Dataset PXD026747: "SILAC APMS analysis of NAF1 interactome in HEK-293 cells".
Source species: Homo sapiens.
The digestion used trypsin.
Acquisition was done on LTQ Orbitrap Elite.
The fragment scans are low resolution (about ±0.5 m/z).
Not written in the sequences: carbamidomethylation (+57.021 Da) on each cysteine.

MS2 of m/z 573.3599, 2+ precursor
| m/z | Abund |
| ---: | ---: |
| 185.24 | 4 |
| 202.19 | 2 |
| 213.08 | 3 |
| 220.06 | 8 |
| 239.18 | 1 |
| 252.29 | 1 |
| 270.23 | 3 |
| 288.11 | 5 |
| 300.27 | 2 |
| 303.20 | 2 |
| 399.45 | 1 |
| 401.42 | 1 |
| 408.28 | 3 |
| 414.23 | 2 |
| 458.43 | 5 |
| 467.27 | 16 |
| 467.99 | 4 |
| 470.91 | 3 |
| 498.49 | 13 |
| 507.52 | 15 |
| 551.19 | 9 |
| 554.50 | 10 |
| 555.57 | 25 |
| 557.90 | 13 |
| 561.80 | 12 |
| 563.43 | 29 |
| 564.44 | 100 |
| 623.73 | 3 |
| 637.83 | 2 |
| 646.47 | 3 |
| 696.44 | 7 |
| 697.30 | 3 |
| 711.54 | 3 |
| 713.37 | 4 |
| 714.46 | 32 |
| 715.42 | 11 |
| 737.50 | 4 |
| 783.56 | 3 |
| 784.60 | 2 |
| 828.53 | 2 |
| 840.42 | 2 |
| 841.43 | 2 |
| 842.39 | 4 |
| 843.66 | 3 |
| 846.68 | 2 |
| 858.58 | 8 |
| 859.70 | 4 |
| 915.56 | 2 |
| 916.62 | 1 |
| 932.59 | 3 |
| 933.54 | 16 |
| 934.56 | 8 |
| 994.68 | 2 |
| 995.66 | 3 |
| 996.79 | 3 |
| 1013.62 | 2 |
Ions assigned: 288.11: y2 +HK[Label:2H(4)]; 714.46: y6; 933.54: y8 +SK[Label:2H(4)]; 467.27: y8²⁺; 213.08: b2 +VI; 858.58: b8; 995.66: b9 +H; 498.49: b9²⁺; 270.23: y2-H2O; 696.44: y6-H2O; 915.56: y8-H2O; 414.23: b4-H2O; 711.54: b7-H2O; 185.24: a2; 564.44: precursor-H2O²⁺; 715.42: y6 isotope; 859.70: b8 isotope; 934.56: y8 isotope
ID: VISK[Label:2H(4)]PISEHK[Label:2H(4)], high, 99%
Modified residues: a SILAC label on K4 and a SILAC label on K10 | Elemental formula: C51H80[2H]8N14O15 | Monoisotopic mass: 1144.7056 Da | Intensity explained: 56% | Bond coverage: 4 of 9 | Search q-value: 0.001 | Taxon: Homo sapiens | Neutral mass: 1144.705 Da | Order taken from the database: V1-I2, S3-K4, P5-E8